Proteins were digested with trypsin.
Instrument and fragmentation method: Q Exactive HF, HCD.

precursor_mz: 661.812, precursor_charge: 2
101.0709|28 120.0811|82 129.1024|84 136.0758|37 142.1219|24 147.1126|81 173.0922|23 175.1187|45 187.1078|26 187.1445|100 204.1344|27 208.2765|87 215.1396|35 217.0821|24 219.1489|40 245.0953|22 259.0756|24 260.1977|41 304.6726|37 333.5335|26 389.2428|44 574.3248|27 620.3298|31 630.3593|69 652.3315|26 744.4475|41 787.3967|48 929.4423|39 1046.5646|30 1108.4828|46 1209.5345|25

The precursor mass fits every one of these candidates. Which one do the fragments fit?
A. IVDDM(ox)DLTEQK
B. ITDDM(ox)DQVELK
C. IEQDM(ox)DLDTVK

Answer: B (ITDDM(ox)DQVELK). Matched fragment ions of the b and y series: 2 for A, 6 for B and 2 for C.

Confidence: confident
Peak annotations: [(101.0709, "imm(Q)"), (129.1024, "y1-H2O"), (147.1126, "y1"), (187.1445, "a2"), (215.1396, "b2"), (260.1977, "y2"), (389.2428, "y3"), (1108.4828, "y9"), (1209.5345, "y10")]